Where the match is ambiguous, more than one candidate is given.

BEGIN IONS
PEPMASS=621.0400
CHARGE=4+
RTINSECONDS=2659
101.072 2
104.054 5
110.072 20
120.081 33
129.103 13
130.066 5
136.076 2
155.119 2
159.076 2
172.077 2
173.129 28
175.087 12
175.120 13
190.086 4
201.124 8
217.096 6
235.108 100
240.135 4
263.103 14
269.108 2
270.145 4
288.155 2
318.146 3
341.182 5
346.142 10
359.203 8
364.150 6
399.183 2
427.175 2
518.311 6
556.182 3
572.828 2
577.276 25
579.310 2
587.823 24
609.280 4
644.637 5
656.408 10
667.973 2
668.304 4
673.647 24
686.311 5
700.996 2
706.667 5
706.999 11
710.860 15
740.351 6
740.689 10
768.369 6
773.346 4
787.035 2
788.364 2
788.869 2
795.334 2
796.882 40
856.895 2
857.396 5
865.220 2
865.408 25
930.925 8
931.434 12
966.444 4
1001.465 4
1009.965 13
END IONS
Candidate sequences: {"DFTVSAMHGDMDQKERDVIMR": "99%"}
Modifications: none
Formula: C102H165N31O35S3
Monoisotopic mass: 2480.1246 Da
Precursor mass error: +2.5 ppm
Intensity explained: 81%
Source protein: Eukaryotic initiation factor 4A-I (EIF4A1, P60842)
Residues: 296-316
Neutral mass: 2480.131 Da
Peak assignments: 175.120 -> y1 | 518.311 -> y4 | 587.823 -> y9(2+) | 710.860 -> y11(2+) | 768.369 -> y12(2+) | 796.882 -> y13(2+) | 865.408 -> y14(2+) | 577.276 -> y14(3+) | 930.925 -> y15(2+) | 966.444 -> y16(2+) | 644.637 -> y16(3+) | 1009.965 -> y17(2+) | 673.647 -> y17(3+) | 706.667 -> y18(3+) | 740.351 -> y19(3+) | 263.103 -> b2 | 364.150 -> b3 | 579.310 -> y9-NH3(2+) | 788.364 -> y13-NH3(2+) | 856.895 -> y14-NH3(2+) | 346.142 -> b3-H2O | 235.108 -> a2 | 159.076 -> internal SA | 173.129 -> internal TV-CO | 201.124 -> internal TV | 269.108 -> internal MH | 270.145 -> internal TVS-H2O | 288.155 -> internal TVS | 427.175 -> internal SAMH | 101.072 -> Q immonium | 104.054 -> M immonium | 110.072 -> H immonium | 120.081 -> F immonium | 706.999 -> y18(3+) M+1 | 740.689 -> y19(3+) M+1 | 788.869 -> y13-NH3(2+) M+1 | 931.434 -> y15(2+) M+1

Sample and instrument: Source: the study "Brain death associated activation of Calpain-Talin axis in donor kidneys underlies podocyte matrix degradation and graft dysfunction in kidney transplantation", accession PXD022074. The origin of the sample is Homo sapiens. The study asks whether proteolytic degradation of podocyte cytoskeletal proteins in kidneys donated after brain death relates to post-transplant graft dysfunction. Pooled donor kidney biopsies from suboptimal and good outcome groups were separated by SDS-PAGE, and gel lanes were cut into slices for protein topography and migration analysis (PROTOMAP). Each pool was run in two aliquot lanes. Sample conditions: run type: fraction series; material: kidney cortex biopsy, pooled; fraction: gel slice 14. Digestion enzyme: trypsin. MS used: Q Exactive HF.